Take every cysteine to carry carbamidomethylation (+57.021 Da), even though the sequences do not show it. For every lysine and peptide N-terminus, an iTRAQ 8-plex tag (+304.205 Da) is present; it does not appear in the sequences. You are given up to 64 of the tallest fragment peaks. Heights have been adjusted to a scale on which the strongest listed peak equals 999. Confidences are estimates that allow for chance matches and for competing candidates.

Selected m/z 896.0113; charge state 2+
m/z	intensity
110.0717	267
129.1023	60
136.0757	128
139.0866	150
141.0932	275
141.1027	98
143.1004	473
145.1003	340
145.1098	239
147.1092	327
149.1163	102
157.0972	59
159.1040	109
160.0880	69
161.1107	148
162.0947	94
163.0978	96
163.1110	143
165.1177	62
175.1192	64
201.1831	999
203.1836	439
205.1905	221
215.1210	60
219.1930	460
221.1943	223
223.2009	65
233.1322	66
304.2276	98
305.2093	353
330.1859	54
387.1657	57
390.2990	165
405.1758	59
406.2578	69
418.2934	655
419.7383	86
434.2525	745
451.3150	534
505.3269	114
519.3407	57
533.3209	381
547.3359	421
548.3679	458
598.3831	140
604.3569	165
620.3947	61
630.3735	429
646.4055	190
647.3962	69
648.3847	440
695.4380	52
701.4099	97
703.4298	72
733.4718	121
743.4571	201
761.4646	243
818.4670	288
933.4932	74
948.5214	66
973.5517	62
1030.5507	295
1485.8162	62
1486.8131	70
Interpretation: IETIPN[Deamidated]GYFK
Match probability: 0.99
Alternatives: none
Chemical formula: C70[13C]14H131N17[15N]2O23; Share of listed intensity explained: 35%; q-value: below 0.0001; Source protein: Prolargin (PRELP, P51888); Organism: Homo sapiens; Order not shown by the fragments: G7-Y8
Peak assignments:
136.0757,immonium Y
305.2093,tag ion
390.2990,a1
418.2934,b1
451.3150,y1
519.3407,a2
547.3359,b2
598.3831,y2
620.3947,a3
630.3735,b3-18
648.3847,b3
733.4718,a4
743.4571,b4-18
761.4646,b4
818.4670,y4
933.4932,y5
973.5517,b6
1030.5507,y6

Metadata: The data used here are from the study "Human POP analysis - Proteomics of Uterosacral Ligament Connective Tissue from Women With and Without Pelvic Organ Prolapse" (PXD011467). Organism of origin: Homo sapiens. Sample conditions: material: uterosacral ligament connective tissue. Proteolysis: trypsin. MS instrument: Q Exactive.